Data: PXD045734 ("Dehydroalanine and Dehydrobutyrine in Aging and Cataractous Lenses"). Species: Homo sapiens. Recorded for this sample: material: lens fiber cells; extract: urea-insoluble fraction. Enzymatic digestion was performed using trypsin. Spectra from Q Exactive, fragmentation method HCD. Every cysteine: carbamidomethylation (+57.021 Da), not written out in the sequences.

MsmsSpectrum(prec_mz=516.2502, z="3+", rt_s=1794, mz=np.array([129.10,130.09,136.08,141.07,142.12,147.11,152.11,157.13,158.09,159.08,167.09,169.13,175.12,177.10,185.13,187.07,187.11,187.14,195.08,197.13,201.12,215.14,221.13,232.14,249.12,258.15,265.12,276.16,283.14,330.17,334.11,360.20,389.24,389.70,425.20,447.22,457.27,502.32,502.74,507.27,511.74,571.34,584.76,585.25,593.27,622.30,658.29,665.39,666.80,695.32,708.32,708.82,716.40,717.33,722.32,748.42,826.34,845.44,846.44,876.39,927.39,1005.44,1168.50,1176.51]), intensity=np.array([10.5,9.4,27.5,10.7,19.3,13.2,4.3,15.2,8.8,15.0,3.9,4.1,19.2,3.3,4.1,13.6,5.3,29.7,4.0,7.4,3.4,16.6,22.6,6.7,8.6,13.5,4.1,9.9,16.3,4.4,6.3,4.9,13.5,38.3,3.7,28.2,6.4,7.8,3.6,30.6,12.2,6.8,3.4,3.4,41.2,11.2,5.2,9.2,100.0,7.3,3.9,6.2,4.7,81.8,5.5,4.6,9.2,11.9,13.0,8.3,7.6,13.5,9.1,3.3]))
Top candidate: ITFYEDRDFQGR, confident, 99%
Elemental formula: C69H99N19O22 | Explained intensity: 63% | Backbone bonds with an ion: 11 of 11 | Source protein: Gamma-crystallin A (CRYGA, P11844) | Location: 4-15 | Species: Homo sapiens | Residues whose order the peaks leave open: none
Peak labels: 136.08 [imm. Y]; 158.09 [y1-NH3]; 175.12 [y1]; 187.14 [a2]; 197.13 [b2-H2O]; 215.14 [b2]; 221.13 [int. TF-CO]; 232.14 [y2]; 249.12 [int. TF]; 360.20 [y3]; 389.70 [y6 2+]; 447.22 [y7 2+]; 502.74 [y8-H2O 2+]; 507.27 [y4]; 511.74 [y8 2+]; 584.76 [y9-NH3 2+]; 593.27 [y9 2+]; 622.30 [y5]; 666.80 [y10 2+]; 708.32 [y11-H2O 2+]; 708.82 [y11-H2O 2+ iso1]; 717.33 [y11 2+]; 876.39 [y7-NH3]; 1005.44 [y8-NH3]; 1168.50 [y9-NH3]